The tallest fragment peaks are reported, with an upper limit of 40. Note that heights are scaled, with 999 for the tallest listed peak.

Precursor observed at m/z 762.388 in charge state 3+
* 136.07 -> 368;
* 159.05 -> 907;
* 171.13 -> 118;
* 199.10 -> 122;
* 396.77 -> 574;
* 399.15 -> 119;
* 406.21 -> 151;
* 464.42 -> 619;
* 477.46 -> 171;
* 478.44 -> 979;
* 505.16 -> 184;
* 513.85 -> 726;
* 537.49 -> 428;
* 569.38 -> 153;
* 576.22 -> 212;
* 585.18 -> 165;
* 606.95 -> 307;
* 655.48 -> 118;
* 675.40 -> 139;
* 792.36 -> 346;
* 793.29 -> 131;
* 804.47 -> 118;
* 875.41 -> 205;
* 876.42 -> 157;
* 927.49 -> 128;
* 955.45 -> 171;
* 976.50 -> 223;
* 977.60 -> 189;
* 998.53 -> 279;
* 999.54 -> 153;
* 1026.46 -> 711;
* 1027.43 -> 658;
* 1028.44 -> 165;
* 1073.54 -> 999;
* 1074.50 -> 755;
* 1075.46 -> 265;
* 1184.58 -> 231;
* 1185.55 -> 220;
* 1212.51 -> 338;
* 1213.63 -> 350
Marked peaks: y11 (1073.54); b8^2 (478.44); imm(W) (159.05); b9^2 (513.85); b9 (1026.46); b7^2 (396.77); y11^2 (537.49); imm(Y) (136.07); b7 (792.36); b10 (1212.51); b10^2 (606.95); a9 (998.53); a10 (1184.58); y10 (976.50); y6 (576.22); y9 (875.41); y5 (505.16); b8 (955.45); y4 (406.21); y7 (675.40); b7 13C (793.29); a8 (927.49); y8 or y15^2 (804.47); b11^2 (655.48)
ID: HLRGDVNYAWPTAEVAVMGAK
Confidence: high
Modifications: none
Formula: C102H157N29O29S
Theoretical neutral mass: 2284.1423 Da
Intensity explained: 67%
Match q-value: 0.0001
Precursor neutral mass: 2284.142 Da
Order not fixed by the main ion series: H1-N7, A13-E14, M18-K21

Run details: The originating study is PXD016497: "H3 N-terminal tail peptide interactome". Sampled organism(s): Xenopus laevis. The enzyme used for digestion was trypsin. The fragmentation method was HCD, and the measurements were made on Orbitrap Fusion. Fragment m/z values are accurate only to about 0.5.